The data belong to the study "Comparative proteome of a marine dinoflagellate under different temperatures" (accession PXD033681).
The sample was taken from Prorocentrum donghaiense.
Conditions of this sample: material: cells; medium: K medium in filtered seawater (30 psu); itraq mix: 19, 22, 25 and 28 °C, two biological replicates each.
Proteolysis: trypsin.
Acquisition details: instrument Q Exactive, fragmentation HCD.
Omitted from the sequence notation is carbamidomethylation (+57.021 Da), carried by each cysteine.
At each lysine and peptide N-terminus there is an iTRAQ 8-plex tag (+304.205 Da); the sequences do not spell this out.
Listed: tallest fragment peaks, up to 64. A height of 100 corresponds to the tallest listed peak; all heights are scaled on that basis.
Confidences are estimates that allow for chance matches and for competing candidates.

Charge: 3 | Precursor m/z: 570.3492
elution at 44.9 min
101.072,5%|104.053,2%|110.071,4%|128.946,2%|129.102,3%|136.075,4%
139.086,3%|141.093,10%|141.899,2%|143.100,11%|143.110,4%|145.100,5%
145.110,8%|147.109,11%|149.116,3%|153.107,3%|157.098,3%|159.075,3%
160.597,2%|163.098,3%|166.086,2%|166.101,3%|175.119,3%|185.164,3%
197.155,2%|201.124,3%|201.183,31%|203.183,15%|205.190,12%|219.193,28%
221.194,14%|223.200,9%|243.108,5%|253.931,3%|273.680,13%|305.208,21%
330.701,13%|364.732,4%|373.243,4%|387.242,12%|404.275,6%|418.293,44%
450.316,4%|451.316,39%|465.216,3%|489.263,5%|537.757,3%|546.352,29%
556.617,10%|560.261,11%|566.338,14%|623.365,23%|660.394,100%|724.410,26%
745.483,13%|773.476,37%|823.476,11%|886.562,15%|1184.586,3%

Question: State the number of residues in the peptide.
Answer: 10 amino acid residues.

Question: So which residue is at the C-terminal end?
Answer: K (lysine).

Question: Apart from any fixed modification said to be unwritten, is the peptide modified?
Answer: No, nothing to report.

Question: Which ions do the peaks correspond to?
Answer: y1 = 451.32, y2 = 566.34, y3 = 623.37, y4 = 724.41, y5 = 823.48, b1 = 418.29, b2 = 546.35, b3 = 660.39, b4 = 773.48, b5 = 886.56, a4 = 745.48, internal TG = 159.08, internal VT = 201.12, internal QN = 243.11, immonium Q = 101.07

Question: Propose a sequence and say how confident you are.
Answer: LQNILVTGDK 0.99